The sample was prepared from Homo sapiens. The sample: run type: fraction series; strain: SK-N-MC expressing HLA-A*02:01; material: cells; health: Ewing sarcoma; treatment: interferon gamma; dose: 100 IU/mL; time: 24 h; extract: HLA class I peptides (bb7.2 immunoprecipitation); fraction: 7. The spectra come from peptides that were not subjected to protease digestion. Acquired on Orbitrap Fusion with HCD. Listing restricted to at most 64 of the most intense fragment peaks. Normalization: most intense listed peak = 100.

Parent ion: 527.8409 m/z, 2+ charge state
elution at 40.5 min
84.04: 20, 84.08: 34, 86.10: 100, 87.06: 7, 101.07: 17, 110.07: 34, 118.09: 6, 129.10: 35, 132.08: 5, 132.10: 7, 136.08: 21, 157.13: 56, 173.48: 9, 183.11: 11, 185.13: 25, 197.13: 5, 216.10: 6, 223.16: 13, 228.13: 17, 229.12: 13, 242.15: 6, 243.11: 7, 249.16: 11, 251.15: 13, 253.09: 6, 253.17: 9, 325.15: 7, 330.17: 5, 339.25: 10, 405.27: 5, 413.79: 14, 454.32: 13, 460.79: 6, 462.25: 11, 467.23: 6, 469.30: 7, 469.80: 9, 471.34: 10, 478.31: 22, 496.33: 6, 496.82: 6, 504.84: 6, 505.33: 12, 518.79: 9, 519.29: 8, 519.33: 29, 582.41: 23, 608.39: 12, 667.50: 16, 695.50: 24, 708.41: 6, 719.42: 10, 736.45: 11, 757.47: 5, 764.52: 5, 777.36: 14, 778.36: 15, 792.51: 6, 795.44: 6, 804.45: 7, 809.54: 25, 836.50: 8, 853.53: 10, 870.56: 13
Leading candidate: ALLRKINQV (secure)
Modified residues: none; Chemical formula: C47H87N15O12; Monoisotopic mass: 1053.6659 Da; Precursor mass error: +1.3 ppm; Share of listed intensity explained: 54%; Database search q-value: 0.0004; Taxon: Homo sapiens; Precursor neutral mass: 1053.667 Da
Peak annotations: {"Imm-Q-NH3": 84.04, "Imm-K-NH3": 84.08, "Imm-L/I": 86.10, "Imm-N": 87.06, "Imm-Q": 101.07, "y1+": 118.09, "a2+": 157.13, "b2+": 185.13, "y2-H2O+": 228.13, "y2-NH3+": 229.12, "int NQ": 243.11, "b6-H2O++": 339.25, "b7++": 405.27, "b4+": 454.32, "b8-NH3++": 460.79, "b8++": 469.30, "precursor-NH3++": 519.33, "b5+": 582.41, "a6+": 667.50, "b6+": 695.50, "y6+": 757.47, "b7-NH3+": 792.51, "b7+": 809.54, "y7-NH3+": 853.53, "y7+": 870.56}